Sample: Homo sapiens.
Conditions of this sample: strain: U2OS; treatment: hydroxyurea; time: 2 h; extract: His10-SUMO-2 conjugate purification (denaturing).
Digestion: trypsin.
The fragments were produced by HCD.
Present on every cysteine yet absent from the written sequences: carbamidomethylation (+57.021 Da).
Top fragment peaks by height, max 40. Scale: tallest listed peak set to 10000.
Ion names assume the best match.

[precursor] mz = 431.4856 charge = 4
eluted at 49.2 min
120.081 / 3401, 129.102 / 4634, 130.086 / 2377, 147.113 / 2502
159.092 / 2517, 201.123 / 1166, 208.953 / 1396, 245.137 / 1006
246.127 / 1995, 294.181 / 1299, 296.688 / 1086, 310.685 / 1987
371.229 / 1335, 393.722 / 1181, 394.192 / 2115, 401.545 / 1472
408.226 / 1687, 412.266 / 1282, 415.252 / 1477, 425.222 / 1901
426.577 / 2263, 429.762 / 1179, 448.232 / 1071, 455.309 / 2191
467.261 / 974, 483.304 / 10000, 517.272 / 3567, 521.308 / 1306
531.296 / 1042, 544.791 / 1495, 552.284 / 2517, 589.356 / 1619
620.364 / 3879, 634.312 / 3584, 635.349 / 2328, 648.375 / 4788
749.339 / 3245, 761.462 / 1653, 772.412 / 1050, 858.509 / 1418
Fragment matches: y1 +K at 147.113, y2 +F at 294.181, y3 +N at 408.226, y4 +I at 521.308, y5 +N at 635.349, y6 +H at 772.412, y9++ +PSF at 552.284, b3 +(carb)-RVI at 412.266, b4 +A at 483.304, b5 +H at 620.364, b5++ at 310.685, b9++ at 544.791, b10+++ +N at 401.545, y1-H2O at 129.102, y1-NH3 at 130.086, b7-H2O++ at 393.722, b8-H2O++ at 467.261, a4 at 455.309, imm. F at 120.081
Best match: (carb)-RVIAHPSFHNINFK
Match confidence: 0.99
Modified residues: carbamylation on the N-terminus; Molecular formula: C79H119N25O19; Theoretical neutral mass: 1721.9114 Da; Precursor mass error: +1.1 ppm; Backbone bonds with an ion: 9 of 13; Protein: Transcription elongation factor SPT6 (SUPT6H, Q7KZ85); Protein positions: 1328-1341; Order taken from the database: R1-I3, P6-F8